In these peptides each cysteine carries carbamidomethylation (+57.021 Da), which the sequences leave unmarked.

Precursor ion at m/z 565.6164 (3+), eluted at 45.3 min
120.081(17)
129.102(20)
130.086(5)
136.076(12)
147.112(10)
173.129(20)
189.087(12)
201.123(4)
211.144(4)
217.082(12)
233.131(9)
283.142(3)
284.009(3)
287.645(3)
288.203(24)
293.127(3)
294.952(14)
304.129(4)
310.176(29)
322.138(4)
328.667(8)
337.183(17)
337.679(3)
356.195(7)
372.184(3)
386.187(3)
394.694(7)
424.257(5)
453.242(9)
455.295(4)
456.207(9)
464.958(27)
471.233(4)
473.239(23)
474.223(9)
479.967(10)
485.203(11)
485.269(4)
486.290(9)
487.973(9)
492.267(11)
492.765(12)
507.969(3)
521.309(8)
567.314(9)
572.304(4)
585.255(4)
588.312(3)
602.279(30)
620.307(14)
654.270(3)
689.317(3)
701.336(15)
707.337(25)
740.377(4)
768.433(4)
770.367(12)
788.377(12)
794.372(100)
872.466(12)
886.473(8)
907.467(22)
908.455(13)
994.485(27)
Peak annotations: y1 +K 147.112 | y2 +Y 310.176 | y3 +Y 473.239 | y4 +F 620.307 | y5 +S 707.337 | y6 +S 794.372 | y7 +I 907.467 | y8 +S 994.485 | b2 +SE 217.082 | b4 +KE 474.223 | b5 +Q 602.279 | b7 +VS 788.377 | b7²⁺ 394.694 | y1-H2O 129.102 | y1-NH3 130.086 | b4-H2O 456.207 | b5-NH3 585.255 | b5-NH3²⁺ 293.127 | b7-H2O 770.367 | a2 189.087 | SI-CO internal 173.129 | SI internal 201.123 | SSF-H2O internal 304.129 | SSF internal 322.138 | SSFY internal 485.203 | KEQV internal 485.269 | imm(F) 120.081 | imm(Y) 136.076
Candidate peptides:
1. SEKEQVSISSFYYK 99%
Modified residues: none; Chemical formula: C77H115N17O26; Calculated mass: 1693.8199 Da; Bond coverage: 11 of 13; From protein: GATOR2 complex protein WDR59 (WDR59, Q6PJI9)

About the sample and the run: Species of origin: Homo sapiens. Proteolysis was carried out with trypsin. For these spectra the fragmentation method was HCD.